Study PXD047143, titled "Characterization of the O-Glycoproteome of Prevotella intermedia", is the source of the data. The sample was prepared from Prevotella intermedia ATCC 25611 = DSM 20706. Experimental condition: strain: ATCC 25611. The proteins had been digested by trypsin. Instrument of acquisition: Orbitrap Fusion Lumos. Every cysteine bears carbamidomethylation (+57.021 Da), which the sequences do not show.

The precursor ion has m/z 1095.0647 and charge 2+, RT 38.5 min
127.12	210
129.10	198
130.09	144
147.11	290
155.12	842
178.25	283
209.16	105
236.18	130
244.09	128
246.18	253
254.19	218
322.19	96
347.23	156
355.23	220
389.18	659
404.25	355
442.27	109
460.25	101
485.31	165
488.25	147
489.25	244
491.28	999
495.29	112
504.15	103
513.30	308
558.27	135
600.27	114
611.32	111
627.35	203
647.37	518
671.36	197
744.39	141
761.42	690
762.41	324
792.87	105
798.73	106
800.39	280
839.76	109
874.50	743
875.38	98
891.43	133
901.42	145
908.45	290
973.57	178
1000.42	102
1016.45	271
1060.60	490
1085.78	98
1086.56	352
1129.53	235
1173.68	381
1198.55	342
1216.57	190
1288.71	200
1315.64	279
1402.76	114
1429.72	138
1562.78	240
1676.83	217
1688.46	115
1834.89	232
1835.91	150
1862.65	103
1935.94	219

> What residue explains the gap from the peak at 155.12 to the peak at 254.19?
The interval measures 99.07 and matches valine (V), residue mass 99.07.

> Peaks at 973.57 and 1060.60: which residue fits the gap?
For a gap of 87.03, the match is serine (S), with residue mass 87.03.

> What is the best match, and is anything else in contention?
[+26.0157]-KVTSANCNDLSVINGVSGTVK
Certainty: 0.90

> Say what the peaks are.
127.12 [a1], 129.10 [y1-H2O], 130.09 [y1-NH3], 147.11 [y1], 155.12 [b1], 236.18 [b2-H2O], 246.18 [y2], 254.19 [b2], 347.23 [y3], 355.23 [b3], 404.25 [y4], 442.27 [b4], 485.31 [a5], 491.28 [y5], 495.29 [b5-H2O], 504.15 [internal NCND], 513.30 [b5], 600.27 [b11-NH3++], 627.35 [b6], 647.37 [y7], 744.39 [y8-NH3], 761.42 [y8], 800.39 [b15++], 874.50 [y9], 901.42 [b8], 973.57 [y10], 1016.45 [b9], 1060.60 [y11], 1086.56 [precursor-NH3++], 1129.53 [b10], 1173.68 [y12], 1198.55 [b11-H2O], 1216.57 [b11], 1288.71 [y13], 1315.64 [b12], 1402.76 [y14], 1562.78 [y15], 1676.83 [y16], 1834.89 [y18], 1935.94 [y19]